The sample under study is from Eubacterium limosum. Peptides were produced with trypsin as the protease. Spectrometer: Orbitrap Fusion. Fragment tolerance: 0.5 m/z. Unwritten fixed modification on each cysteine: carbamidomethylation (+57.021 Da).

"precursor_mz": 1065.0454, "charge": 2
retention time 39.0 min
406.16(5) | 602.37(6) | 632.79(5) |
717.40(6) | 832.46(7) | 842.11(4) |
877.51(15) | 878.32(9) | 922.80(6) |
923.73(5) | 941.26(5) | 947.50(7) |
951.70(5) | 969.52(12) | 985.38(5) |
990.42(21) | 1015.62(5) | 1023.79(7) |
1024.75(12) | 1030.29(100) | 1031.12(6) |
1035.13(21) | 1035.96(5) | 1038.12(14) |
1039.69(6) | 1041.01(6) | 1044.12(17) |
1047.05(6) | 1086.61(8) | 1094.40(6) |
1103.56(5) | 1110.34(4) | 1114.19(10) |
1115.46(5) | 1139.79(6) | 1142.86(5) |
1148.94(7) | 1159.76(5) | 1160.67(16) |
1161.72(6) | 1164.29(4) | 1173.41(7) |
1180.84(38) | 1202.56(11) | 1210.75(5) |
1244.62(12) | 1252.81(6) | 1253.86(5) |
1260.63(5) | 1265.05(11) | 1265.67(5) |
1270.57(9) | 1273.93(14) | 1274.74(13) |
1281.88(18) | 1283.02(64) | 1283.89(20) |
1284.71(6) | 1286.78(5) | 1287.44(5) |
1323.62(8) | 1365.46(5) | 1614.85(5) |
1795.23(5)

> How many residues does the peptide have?
Residues: 20.

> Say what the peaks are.
- y3 +ACR, 406.16
- y5 +PV, 602.37
- y6 +D, 717.40
- y7 +C, 877.51
- y8 +I, 990.42
- y9 +L, 1103.56
- y10 +G, 1160.67
- y11 +L, 1273.93
- y14 +QNV, 1614.85
- b10, 969.52
- b12 +GL, 1139.79
- b13 +I, 1252.81
- b18, 1795.23
- y9-NH3, 1086.61
- b10-H2O, 951.70
- y7 M+1, 878.32
- y10 M+1, 1161.72
- b13 M+1, 1253.86
- y11 M+1, 1274.74

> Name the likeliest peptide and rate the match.
AASTALQNVLGLICDPVACR (99%)

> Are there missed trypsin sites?
The peptide contains none.

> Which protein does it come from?
L-serine ammonia-lyase (B2M23_04610, A0AAC9QSI3), residues 436 to 455 (other genes whose proteins hold it: 2).